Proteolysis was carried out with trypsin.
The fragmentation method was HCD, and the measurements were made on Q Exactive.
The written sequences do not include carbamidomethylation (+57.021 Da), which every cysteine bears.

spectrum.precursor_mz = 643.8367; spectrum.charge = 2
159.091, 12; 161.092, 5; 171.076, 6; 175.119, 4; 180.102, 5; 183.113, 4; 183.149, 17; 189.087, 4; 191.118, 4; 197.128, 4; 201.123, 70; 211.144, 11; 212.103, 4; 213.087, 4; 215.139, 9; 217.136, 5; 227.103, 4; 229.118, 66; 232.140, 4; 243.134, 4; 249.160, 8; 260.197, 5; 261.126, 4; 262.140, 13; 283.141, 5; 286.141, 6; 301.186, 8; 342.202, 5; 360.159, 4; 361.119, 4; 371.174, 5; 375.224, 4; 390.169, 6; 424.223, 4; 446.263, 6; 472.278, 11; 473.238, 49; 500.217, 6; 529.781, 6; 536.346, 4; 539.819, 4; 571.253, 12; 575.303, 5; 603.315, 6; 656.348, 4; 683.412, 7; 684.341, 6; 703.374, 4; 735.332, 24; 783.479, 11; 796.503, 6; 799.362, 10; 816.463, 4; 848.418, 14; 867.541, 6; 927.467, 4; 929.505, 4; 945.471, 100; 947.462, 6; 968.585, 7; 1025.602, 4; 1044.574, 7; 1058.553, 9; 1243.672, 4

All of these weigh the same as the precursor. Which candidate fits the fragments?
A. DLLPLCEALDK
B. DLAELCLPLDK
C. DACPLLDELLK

A
Count of matched b and y ions: 12 for A, 6 for B and 1 for C.

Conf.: 0.99
Fragment matches: 945.471: y8 | 201.123: a2 | 229.118: b2 | 473.238: y8++ | 735.332: y6 | 183.149: internal-LP-CO | 848.418: y7 | 262.140: y2 | 571.253: internal-PLCEA | 211.144: internal-LP | 1058.553: y9 | 446.263: y4 | 500.217: internal-PLCE | 684.341: internal-PLCEAL | 529.781: y9++ | 342.202: b3 | 575.303: y5 | 371.174: internal-PLC | 361.119: internal-CEA | 375.224: y3 | 927.467: y8-H2O